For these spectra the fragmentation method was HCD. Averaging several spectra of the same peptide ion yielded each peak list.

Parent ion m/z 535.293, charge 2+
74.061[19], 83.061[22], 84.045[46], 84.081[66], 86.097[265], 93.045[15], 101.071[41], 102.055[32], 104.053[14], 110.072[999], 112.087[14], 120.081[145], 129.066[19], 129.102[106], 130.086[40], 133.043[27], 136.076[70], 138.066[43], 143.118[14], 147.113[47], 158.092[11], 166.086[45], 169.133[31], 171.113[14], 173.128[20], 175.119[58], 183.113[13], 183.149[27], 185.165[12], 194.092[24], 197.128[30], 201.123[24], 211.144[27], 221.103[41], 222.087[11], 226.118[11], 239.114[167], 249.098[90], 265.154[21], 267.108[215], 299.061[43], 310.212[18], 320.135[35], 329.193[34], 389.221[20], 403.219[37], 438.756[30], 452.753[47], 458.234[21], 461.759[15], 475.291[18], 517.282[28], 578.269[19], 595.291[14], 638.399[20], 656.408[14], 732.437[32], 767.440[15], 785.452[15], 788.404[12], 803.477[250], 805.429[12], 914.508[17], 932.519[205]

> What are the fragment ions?
166.086 y(1)
265.154 y(2)
475.291 y(4)
732.437 y(6)
803.477 y(7)
932.519 y(8)
267.108 b(2)
595.291 b(5)
805.429 b(7)
403.219 b(7)^2
452.753 b(8)^2
914.508 y(8)-H2O
249.098 b(2)-H2O
320.135 b(3)-H2O
578.269 b(5)-NH3
788.404 b(7)-NH3
239.114 a(2)
183.149 internal PL-CO
211.144 internal PL
310.212 internal PLV
329.193 internal ATR
458.234 internal EATR
74.061 imm(T)
84.045 imm(E-H2O)
86.097 imm(L/I)
102.055 imm(E)
110.072 imm(H)
112.087 imm(R-NH3)
120.081 imm(F)

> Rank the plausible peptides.
HEATRPLVF 99%